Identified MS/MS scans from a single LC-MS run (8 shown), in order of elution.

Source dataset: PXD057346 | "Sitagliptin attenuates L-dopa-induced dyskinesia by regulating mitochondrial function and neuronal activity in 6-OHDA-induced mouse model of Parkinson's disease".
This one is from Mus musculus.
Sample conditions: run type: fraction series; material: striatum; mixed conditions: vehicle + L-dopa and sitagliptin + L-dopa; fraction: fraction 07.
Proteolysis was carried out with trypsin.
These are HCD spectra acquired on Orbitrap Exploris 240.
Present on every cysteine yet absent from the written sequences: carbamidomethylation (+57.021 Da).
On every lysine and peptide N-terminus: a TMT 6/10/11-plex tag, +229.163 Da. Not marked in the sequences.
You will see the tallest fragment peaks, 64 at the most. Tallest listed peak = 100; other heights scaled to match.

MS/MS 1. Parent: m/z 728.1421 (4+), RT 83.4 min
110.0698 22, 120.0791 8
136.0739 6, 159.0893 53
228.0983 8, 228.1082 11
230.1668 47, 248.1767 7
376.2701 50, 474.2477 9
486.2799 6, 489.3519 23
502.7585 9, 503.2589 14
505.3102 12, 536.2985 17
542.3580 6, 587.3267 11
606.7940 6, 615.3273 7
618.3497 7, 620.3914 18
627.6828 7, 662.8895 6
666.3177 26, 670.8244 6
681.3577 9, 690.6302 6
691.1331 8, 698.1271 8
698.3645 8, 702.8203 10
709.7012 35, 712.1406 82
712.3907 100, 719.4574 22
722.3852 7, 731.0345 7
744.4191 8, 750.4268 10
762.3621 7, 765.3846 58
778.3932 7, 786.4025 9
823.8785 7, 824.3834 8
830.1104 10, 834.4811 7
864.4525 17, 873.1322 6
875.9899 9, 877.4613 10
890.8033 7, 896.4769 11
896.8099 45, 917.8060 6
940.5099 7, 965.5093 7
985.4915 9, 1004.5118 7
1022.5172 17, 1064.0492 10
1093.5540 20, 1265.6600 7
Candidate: QAGEM(ox)IREALKNEMDVMIK
How sure: 85%
Not ruled out: QAGEMIREALKNEM(ox)DVMIK (confidence 5%)
The doubt is over which residue is modified.
Backbone bonds with an ion: 6 of 18 | Stretches of unproven order: Q1-G3, E4-M14
Peak identities under the best match:
110.0698 22 <?>, 120.0791 8 <?>
136.0739 6 <?>, 159.0893 53 <?>
228.0983 8 <?>, 228.1082 11 <?>
230.1668 47 <intact tag>, 248.1767 7 <?>
376.2701 50 <y1>, 474.2477 9 <?>
486.2799 6 <b3>, 489.3519 23 <y2>
502.7585 9 <?>, 503.2589 14 <?>
505.3102 12 <?>, 536.2985 17 <?>
542.3580 6 <?>, 587.3267 11 <?>
606.7940 6 <?>, 615.3273 7 <?>
618.3497 7 <?>, 620.3914 18 <y3>
627.6828 7 <?>, 662.8895 6 <?>
666.3177 26 <?>, 670.8244 6 <?>
681.3577 9 <?>, 690.6302 6 <?>
691.1331 8 <?>, 698.1271 8 <?>
698.3645 8 <?>, 702.8203 10 <?>
709.7012 35 <?>, 712.1406 82 <p-CH4SO 4+>
712.3907 100 <p-CH4SO 4+ M+1>, 719.4574 22 <y4>
722.3852 7 <?>, 731.0345 7 <b15 3+>
744.4191 8 <?>, 750.4268 10 <?>
762.3621 7 <?>, 765.3846 58 <?>
778.3932 7 <?>, 786.4025 9 <?>
823.8785 7 <?>, 824.3834 8 <?>
830.1104 10 <?>, 834.4811 7 <y5>
864.4525 17 <?>, 873.1322 6 <?>
875.9899 9 <?>, 877.4613 10 <?>
890.8033 7 <?>, 896.4769 11 <?>
896.8099 45 <?>, 917.8060 6 <?>
940.5099 7 <?>, 965.5093 7 <?>
985.4915 9 <?>, 1004.5118 7 <?>
1022.5172 17 <?>, 1064.0492 10 <?>
1093.5540 20 <?>, 1265.6600 7 <?>

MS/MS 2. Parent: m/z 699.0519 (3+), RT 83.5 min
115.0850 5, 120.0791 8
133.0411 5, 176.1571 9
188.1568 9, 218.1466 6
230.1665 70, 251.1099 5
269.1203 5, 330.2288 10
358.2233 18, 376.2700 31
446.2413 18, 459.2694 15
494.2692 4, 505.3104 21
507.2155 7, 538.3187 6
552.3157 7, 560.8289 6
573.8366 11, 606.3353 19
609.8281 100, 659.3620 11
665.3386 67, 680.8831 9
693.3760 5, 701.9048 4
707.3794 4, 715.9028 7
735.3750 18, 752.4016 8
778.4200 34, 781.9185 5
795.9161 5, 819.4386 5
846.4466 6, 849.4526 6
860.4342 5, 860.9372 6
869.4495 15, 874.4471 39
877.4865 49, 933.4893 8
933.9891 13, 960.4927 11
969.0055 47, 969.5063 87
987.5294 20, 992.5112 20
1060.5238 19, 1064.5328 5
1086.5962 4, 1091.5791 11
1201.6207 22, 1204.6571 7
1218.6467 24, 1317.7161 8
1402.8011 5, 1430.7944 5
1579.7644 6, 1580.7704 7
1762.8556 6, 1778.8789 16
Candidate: QTFERLVDVICEK
How sure: 99%
Not ruled out: n/a
Backbone bonds with an ion: 12 of 12 | Stretches of unproven order: none
Peak identities:
115.0850 5 <?>, 120.0791 8 <imm(F)>
133.0411 5 <imm(C(cam))>, 176.1571 9 <?>
188.1568 9 <?>, 218.1466 6 <?>
230.1665 70 <intact tag>, 251.1099 5 <?>
269.1203 5 <?>, 330.2288 10 <a1>
358.2233 18 <b1>, 376.2700 31 <y1>
446.2413 18 <b5 2+>, 459.2694 15 <b2>
494.2692 4 <b6-NH3 2+>, 505.3104 21 <y2>
507.2155 7 <?>, 538.3187 6 <?>
552.3157 7 <b7 2+>, 560.8289 6 <?>
573.8366 11 <?>, 606.3353 19 <b3>
609.8281 100 <b8 2+>, 659.3620 11 <b9 2+>
665.3386 67 <y3>, 680.8831 9 <y9 2+>
693.3760 5 <p-NH3 3+>, 701.9048 4 <?>
707.3794 4 <a4>, 715.9028 7 <b10 2+>
735.3750 18 <b4>, 752.4016 8 <?>
778.4200 34 <y4>, 781.9185 5 <?>
795.9161 5 <b11 2+>, 819.4386 5 <?>
846.4466 6 <?>, 849.4526 6 <?>
860.4342 5 <b12 2+>, 860.9372 6 <b12 2+ M+1>
869.4495 15 <?>, 874.4471 39 <b5-NH3>
877.4865 49 <y5>, 933.4893 8 <?>
933.9891 13 <?>, 960.4927 11 <?>
969.0055 47 <?>, 969.5063 87 <?>
987.5294 20 <b6-NH3>, 992.5112 20 <y6>
1060.5238 19 <?>, 1064.5328 5 <?>
1086.5962 4 <b7-NH3>, 1091.5791 11 <y7>
1201.6207 22 <b8-NH3>, 1204.6571 7 <y8>
1218.6467 24 <b8>, 1317.7161 8 <b9>
1402.8011 5 <a10>, 1430.7944 5 <b10>
1579.7644 6 <?>, 1580.7704 7 <?>
1762.8556 6 <?>, 1778.8789 16 <?>

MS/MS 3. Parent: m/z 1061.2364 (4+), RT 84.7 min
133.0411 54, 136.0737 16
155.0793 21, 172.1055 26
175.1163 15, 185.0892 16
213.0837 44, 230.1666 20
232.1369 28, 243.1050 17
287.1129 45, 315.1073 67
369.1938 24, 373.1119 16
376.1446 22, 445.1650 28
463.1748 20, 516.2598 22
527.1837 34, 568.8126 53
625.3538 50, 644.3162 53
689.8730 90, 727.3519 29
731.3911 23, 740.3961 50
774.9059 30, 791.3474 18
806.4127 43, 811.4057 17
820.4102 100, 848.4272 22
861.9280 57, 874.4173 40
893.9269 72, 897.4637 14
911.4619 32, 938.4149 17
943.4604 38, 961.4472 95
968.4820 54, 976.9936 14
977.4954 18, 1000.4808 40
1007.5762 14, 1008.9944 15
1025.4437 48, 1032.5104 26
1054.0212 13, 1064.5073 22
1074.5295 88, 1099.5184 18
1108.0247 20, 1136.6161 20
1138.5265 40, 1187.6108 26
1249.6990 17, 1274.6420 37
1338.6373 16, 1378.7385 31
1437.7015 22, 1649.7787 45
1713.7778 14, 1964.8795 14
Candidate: GFSKEELETCM(ox)VNQSPGCPDYSILSFM(ox)GAFHGR
How sure: 99%
Not ruled out: n/a
Backbone bonds with an ion: 22 of 32 | Stretches of unproven order: G1-E5, P16-C18, P19-Y21, S22-I23, G28-A29
Peak identities:
133.0411 54 <imm(C(cam))>, 136.0737 16 <imm(Y)>
155.0793 21 <internal PG>, 172.1055 26 <?>
175.1163 15 <y1>, 185.0892 16 <internal SP>
213.0837 44 <internal PD>, 230.1666 20 <intact tag>
232.1369 28 <y2>, 243.1050 17 <internal NQ>
287.1129 45 <?>, 315.1073 67 <internal PGC>
369.1938 24 <y3>, 373.1119 16 <internal CPD>
376.1446 22 <internal PDY>, 445.1650 28 <?>
463.1748 20 <internal PDYS>, 516.2598 22 <y4>
527.1837 34 <internal PGCPD>, 568.8126 53 <b6 2+>
625.3538 50 <b7 2+>, 644.3162 53 <y6>
689.8730 90 <b8 2+>, 727.3519 29 <y7-CH4SO>
731.3911 23 <b9-H2O 2+>, 740.3961 50 <b9 2+>
774.9059 30 <?>, 791.3474 18 <y7>
806.4127 43 <?>, 811.4057 17 <b10-H2O 2+>
820.4102 100 <b10 2+>, 848.4272 22 <?>
861.9280 57 <?>, 874.4173 40 <y8-CH4SO>
893.9269 72 <b11 2+>, 897.4637 14 <?>
911.4619 32 <?>, 938.4149 17 <y8>
943.4604 38 <b12 2+>, 961.4472 95 <y9-CH4SO>
968.4820 54 <?>, 976.9936 14 <?>
977.4954 18 <?>, 1000.4808 40 <b13 2+>
1007.5762 14 <b5>, 1008.9944 15 <?>
1025.4437 48 <y9>, 1032.5104 26 <?>
1054.0212 13 <?>, 1064.5073 22 <b14 2+>
1074.5295 88 <y10-CH4SO>, 1099.5184 18 <b15-NH3 2+>
1108.0247 20 <b15 2+>, 1136.6161 20 <b6>
1138.5265 40 <y10>, 1187.6108 26 <y11-CH4SO>
1249.6990 17 <b7>, 1274.6420 37 <y12-CH4SO>
1338.6373 16 <y12>, 1378.7385 31 <b8>
1437.7015 22 <y13-CH4SO>, 1649.7787 45 <y15-CH4SO>
1713.7778 14 <y15>, 1964.8795 14 <?>

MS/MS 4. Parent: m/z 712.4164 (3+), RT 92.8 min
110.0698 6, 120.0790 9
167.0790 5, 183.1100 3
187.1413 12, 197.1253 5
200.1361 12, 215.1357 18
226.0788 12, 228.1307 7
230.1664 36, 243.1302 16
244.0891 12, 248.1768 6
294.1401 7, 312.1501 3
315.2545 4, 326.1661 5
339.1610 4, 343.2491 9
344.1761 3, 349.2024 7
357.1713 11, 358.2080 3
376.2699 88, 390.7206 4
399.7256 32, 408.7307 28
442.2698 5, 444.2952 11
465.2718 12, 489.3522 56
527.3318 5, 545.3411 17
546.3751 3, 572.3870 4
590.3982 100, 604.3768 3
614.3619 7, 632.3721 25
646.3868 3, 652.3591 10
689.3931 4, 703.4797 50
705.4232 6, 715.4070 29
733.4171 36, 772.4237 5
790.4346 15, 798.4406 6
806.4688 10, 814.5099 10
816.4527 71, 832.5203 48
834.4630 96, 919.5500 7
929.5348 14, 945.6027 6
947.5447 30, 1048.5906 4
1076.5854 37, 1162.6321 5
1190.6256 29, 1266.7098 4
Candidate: LTTSTTIENIEITIK
How sure: 99%
Not ruled out: n/a
Backbone bonds with an ion: 14 of 14 | Stretches of unproven order: none
Peak identities:
110.0698 6 <?>, 120.0790 9 <?>
167.0790 5 <?>, 183.1100 3 <?>
187.1413 12 <internal TI-CO>, 197.1253 5 <internal TI-H2O>
200.1361 12 <internal NI-CO>, 215.1357 18 <internal TI>
226.0788 12 <internal EN-H2O>, 228.1307 7 <internal NI>
230.1664 36 <intact tag>, 243.1302 16 <internal IE>
244.0891 12 <internal EN>, 248.1768 6 <?>
294.1401 7 <?>, 312.1501 3 <?>
315.2545 4 <a1>, 326.1661 5 <internal TIE-H2O>
339.1610 4 <internal IEN-H2O>, 343.2491 9 <b1>
344.1761 3 <internal TIE>, 349.2024 7 <?>
357.1713 11 <internal IEN>, 358.2080 3 <?>
376.2699 88 <y1>, 390.7206 4 <?>
399.7256 32 <?>, 408.7307 28 <?>
442.2698 5 <?>, 444.2952 11 <b2>
465.2718 12 <?>, 489.3522 56 <y2>
527.3318 5 <b3-H2O>, 545.3411 17 <b3>
546.3751 3 <?>, 572.3870 4 <y3-H2O>
590.3982 100 <y3>, 604.3768 3 <a4>
614.3619 7 <b4-H2O>, 632.3721 25 <b4>
646.3868 3 <?>, 652.3591 10 <?>
689.3931 4 <?>, 703.4797 50 <y4>
705.4232 6 <a5>, 715.4070 29 <b5-H2O>
733.4171 36 <b5>, 772.4237 5 <?>
790.4346 15 <?>, 798.4406 6 <?>
806.4688 10 <a6>, 814.5099 10 <y5-H2O>
816.4527 71 <b6-H2O>, 832.5203 48 <y5>
834.4630 96 <b6>, 919.5500 7 <a7>
929.5348 14 <b7-H2O>, 945.6027 6 <y6>
947.5447 30 <b7>, 1048.5906 4 <a8>
1076.5854 37 <b8>, 1162.6321 5 <a9>
1190.6256 29 <b9>, 1266.7098 4 <?>

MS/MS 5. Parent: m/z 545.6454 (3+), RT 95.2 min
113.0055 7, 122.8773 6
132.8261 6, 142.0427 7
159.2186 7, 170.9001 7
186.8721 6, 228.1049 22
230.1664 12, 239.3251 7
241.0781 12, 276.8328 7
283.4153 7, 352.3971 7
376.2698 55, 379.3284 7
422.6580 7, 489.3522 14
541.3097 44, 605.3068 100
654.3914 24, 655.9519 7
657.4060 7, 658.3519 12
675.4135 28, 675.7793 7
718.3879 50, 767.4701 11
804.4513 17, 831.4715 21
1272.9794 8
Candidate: LM(ox)DLLEEGLK
How sure: 99%
Not ruled out: n/a
Backbone bonds with an ion: 6 of 9 | Stretches of unproven order: L1-D3, E7-G8
Peak identities:
113.0055 7 <?>, 122.8773 6 <?>
132.8261 6 <?>, 142.0427 7 <?>
159.2186 7 <?>, 170.9001 7 <?>
186.8721 6 <?>, 228.1049 22 <?>
230.1664 12 <intact tag>, 239.3251 7 <?>
241.0781 12 <?>, 276.8328 7 <?>
283.4153 7 <?>, 352.3971 7 <?>
376.2698 55 <y1>, 379.3284 7 <?>
422.6580 7 <?>, 489.3522 14 <y2>
541.3097 44 <b3-CH4SO>, 605.3068 100 <b3>
654.3914 24 <b4-CH4SO>, 655.9519 7 <?>
657.4060 7 <y4-H2O>, 658.3519 12 <?>
675.4135 28 <y4>, 675.7793 7 <?>
718.3879 50 <b4>, 767.4701 11 <b5-CH4SO>
804.4513 17 <y5>, 831.4715 21 <b5>
1272.9794 8 <?>

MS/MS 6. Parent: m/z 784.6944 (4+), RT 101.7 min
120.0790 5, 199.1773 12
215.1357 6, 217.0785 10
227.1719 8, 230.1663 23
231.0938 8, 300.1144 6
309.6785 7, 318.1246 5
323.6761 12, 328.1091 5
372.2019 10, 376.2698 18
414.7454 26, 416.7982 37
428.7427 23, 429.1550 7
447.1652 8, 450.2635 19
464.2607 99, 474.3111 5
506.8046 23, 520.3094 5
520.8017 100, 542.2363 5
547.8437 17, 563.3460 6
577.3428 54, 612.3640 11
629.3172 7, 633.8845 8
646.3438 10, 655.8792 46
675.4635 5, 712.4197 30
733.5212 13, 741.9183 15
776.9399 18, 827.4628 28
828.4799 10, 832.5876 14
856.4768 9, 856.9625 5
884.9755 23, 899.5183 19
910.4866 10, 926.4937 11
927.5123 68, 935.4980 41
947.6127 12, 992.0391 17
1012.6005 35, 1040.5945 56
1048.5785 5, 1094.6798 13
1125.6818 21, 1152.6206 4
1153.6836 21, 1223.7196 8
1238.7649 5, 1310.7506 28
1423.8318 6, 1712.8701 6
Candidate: RMEPIAIIITDTEISEFDVKK
How sure: 99%
Not ruled out: n/a
Backbone bonds with an ion: 18 of 20 | Stretches of unproven order: R1-E3
Peak identities:
120.0790 5 <imm(F)>, 199.1773 12 <internal II-CO>
215.1357 6 <internal IT>, 217.0785 10 <internal TD>
227.1719 8 <internal II>, 230.1663 23 <intact tag>
231.0938 8 <internal TE>, 300.1144 6 <internal TDT-H2O>
309.6785 7 <?>, 318.1246 5 <internal TDT>
323.6761 12 <b3 2+>, 328.1091 5 <?>
372.2019 10 <b4 2+>, 376.2698 18 <y1>
414.7454 26 <?>, 416.7982 37 <y3 2+>
428.7427 23 <b5 2+>, 429.1550 7 <?>
447.1652 8 <internal TDTE>, 450.2635 19 <?>
464.2607 99 <b6 2+>, 474.3111 5 <y4 2+>
506.8046 23 <?>, 520.3094 5 <?>
520.8017 100 <b7 2+>, 542.2363 5 <?>
547.8437 17 <y5 2+>, 563.3460 6 <?>
577.3428 54 <b8 2+>, 612.3640 11 <y6 2+>
629.3172 7 <b3-NH3>, 633.8845 8 <b9 2+>
646.3438 10 <b3>, 655.8792 46 <y7 2+>
675.4635 5 <?>, 712.4197 30 <y8 2+>
733.5212 13 <y2>, 741.9183 15 <b11 2+>
776.9399 18 <y9 2+>, 827.4628 28 <y10 2+>
828.4799 10 <a5>, 832.5876 14 <y3>
856.4768 9 <b5>, 856.9625 5 <b13 2+>
884.9755 23 <y11 2+>, 899.5183 19 <a6>
910.4866 10 <b6-NH3>, 926.4937 11 <y12-H2O 2+>
927.5123 68 <b6>, 935.4980 41 <y12 2+>
947.6127 12 <y4>, 992.0391 17 <y13 2+>
1012.6005 35 <a7>, 1040.5945 56 <b7>
1048.5785 5 <y14 2+>, 1094.6798 13 <y5>
1125.6818 21 <a8>, 1152.6206 4 <?>
1153.6836 21 <b8>, 1223.7196 8 <y6>
1238.7649 5 <?>, 1310.7506 28 <y7>
1423.8318 6 <y8>, 1712.8701 6 <?>

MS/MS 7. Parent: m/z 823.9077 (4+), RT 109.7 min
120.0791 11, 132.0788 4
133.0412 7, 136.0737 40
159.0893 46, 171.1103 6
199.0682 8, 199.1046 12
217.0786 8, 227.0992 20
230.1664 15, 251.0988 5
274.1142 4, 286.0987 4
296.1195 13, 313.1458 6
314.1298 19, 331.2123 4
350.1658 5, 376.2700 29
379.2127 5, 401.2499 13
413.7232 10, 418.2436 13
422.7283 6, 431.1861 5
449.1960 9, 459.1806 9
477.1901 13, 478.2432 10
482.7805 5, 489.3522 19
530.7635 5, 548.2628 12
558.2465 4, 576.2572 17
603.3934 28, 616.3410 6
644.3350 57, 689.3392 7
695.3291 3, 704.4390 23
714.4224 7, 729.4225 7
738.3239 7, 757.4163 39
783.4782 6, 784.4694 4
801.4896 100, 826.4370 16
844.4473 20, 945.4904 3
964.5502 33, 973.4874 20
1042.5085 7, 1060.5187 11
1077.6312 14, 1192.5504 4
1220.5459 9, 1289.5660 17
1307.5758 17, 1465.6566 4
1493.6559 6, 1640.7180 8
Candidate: TSPELSESCSWFPESYVIYPTNLK
How sure: 99%
Not ruled out: n/a
Backbone bonds with an ion: 19 of 23 | Stretches of unproven order: P13-V17
Peak identities:
120.0791 11 <imm(F)>, 132.0788 4 <?>
133.0412 7 <imm(C(cam))>, 136.0737 40 <imm(Y)>
159.0893 46 <imm(W)>, 171.1103 6 <internal PT-CO>
199.0682 8 <internal SE-H2O>, 199.1046 12 <internal PT>
217.0786 8 <internal SE>, 227.0992 20 <internal PE>
230.1664 15 <intact tag>, 251.0988 5 <internal SY>
274.1142 4 <internal SW>, 286.0987 4 <?>
296.1195 13 <internal SPE-H2O>, 313.1458 6 <internal PTN>
314.1298 19 <internal SPE>, 331.2123 4 <b1>
350.1658 5 <internal SYV>, 376.2700 29 <y1>
379.2127 5 <?>, 401.2499 13 <y5 2+>
413.7232 10 <?>, 418.2436 13 <b2>
422.7283 6 <?>, 431.1861 5 <?>
449.1960 9 <?>, 459.1806 9 <?>
477.1901 13 <internal PESY>, 478.2432 10 <?>
482.7805 5 <y6 2+>, 489.3522 19 <y2>
530.7635 5 <?>, 548.2628 12 <?>
558.2465 4 <?>, 576.2572 17 <internal PESYV>
603.3934 28 <y3>, 616.3410 6 <a4>
644.3350 57 <b4>, 689.3392 7 <internal PESYVI>
695.3291 3 <y21 4+>, 704.4390 23 <y4>
714.4224 7 <?>, 729.4225 7 <a5>
738.3239 7 <?>, 757.4163 39 <b5>
783.4782 6 <y5-H2O>, 784.4694 4 <y5-NH3>
801.4896 100 <y5>, 826.4370 16 <b6-H2O>
844.4473 20 <b6>, 945.4904 3 <a7>
964.5502 33 <y6>, 973.4874 20 <b7>
1042.5085 7 <b8-H2O>, 1060.5187 11 <b8>
1077.6312 14 <y7>, 1192.5504 4 <a9>
1220.5459 9 <b9>, 1289.5660 17 <b10-H2O>
1307.5758 17 <b10>, 1465.6566 4 <a11>
1493.6559 6 <b11>, 1640.7180 8 <b12>

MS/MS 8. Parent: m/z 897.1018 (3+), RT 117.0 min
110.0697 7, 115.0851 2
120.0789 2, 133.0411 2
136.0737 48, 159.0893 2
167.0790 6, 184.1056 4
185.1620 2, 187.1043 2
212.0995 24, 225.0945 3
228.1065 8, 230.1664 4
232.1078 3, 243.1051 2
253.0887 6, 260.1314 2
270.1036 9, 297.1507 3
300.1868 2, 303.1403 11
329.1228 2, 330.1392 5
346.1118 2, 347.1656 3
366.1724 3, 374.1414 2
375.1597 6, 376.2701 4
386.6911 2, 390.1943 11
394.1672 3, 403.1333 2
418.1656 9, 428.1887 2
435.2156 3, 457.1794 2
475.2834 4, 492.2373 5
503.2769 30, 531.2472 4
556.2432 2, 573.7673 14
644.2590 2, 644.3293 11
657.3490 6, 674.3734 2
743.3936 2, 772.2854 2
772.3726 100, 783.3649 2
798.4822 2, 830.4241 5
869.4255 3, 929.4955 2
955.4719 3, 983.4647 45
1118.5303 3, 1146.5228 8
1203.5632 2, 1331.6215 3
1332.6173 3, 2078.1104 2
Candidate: CLPGDPNYLVGANCVSVLIDHF
How sure: 99%
Not ruled out: n/a
Backbone bonds with an ion: 16 of 21 | Stretches of unproven order: P3-G4, L9-V10, G11-A12, N13-C14, H21-F22
Peak identities:
110.0697 7 <imm(H)>, 115.0851 2 <?>
120.0789 2 <imm(F)>, 133.0411 2 <imm(C(cam))>
136.0737 48 <imm(Y)>, 159.0893 2 <?>
167.0790 6 <?>, 184.1056 4 <internal PN-CO>
185.1620 2 <?>, 187.1043 2 <internal VS>
212.0995 24 <internal PN>, 225.0945 3 <internal DH-CO>
228.1065 8 <?>, 230.1664 4 <intact tag>
232.1078 3 <?>, 243.1051 2 <internal GAN>
253.0887 6 <internal DH>, 260.1314 2 <?>
270.1036 9 <internal PGD>, 297.1507 3 <?>
300.1868 2 <internal SVL>, 303.1403 11 <y2>
329.1228 2 <?>, 330.1392 5 <?>
346.1118 2 <internal ANC>, 347.1656 3 <?>
366.1724 3 <internal IDH>, 374.1414 2 <internal NCV>
375.1597 6 <internal PNY>, 376.2701 4 <?>
386.6911 2 <?>, 390.1943 11 <b1>
394.1672 3 <?>, 403.1333 2 <internal GANC>
418.1656 9 <y3>, 428.1887 2 <?>
435.2156 3 <?>, 457.1794 2 <?>
475.2834 4 <a2>, 492.2373 5 <?>
503.2769 30 <b2>, 531.2472 4 <y4>
556.2432 2 <?>, 573.7673 14 <?>
644.2590 2 <internal PGDPNY>, 644.3293 11 <y5>
657.3490 6 <b4>, 674.3734 2 <?>
743.3936 2 <y6>, 772.2854 2 <?>
772.3726 100 <b5>, 783.3649 2 <?>
798.4822 2 <?>, 830.4241 5 <y7>
869.4255 3 <b6>, 929.4955 2 <y8>
955.4719 3 <a7>, 983.4647 45 <b7>
1118.5303 3 <a8>, 1146.5228 8 <b8>
1203.5632 2 <y10>, 1331.6215 3 <y12>
1332.6173 3 <y12 M+1>, 2078.1104 2 <?>